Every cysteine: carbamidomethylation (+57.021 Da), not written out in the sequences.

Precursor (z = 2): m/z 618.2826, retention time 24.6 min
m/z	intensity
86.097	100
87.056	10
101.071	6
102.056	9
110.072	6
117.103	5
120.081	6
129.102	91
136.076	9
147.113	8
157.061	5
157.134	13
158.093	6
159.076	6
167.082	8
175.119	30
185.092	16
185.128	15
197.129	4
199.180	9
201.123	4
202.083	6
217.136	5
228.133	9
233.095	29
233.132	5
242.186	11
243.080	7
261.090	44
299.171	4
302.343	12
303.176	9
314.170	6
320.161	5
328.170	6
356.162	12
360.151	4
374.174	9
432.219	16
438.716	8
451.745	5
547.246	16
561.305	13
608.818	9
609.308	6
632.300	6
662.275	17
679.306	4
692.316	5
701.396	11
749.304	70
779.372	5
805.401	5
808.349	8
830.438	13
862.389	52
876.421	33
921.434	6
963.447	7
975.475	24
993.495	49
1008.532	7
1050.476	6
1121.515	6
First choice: EMILSDDEGAR
Chance of being right: 99%
Runners-up: none found
Modified residues: none | Chemical formula: C49H82N14O21S | Precursor mass error: +0.6 ppm | Share of listed intensity explained: 48% | Backbone bonds with an ion: 8 of 10 | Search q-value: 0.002 | Neutral mass: 1234.551 Da | Order not fixed by the main ion series: E1-M2, G9-A10
Interpreted peaks: imm. L/I (86.10), a1 (102.06), y1-NH3 (158.09), y1 (175.12), LS internal (201.12), a2 (233.10), b2-H2O (243.08), b2 (261.09), y3 (303.18), b3-H2O (356.16), b3 (374.17), y4 (432.22), y5 (547.25), y6 (662.28), y7 (749.30), y8 (862.39), y9 (975.48)

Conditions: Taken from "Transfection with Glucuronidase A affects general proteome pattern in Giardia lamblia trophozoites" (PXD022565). Species: Giardia duodenalis assemblage B. Conditions of this sample: strain: WBC6; material: trophozoites; genotype: wild type (untransfected); medium: modified TYI-S-33. The proteins underwent trypsin digestion. Fragmentation by HCD; spectra measured on Q Exactive HF.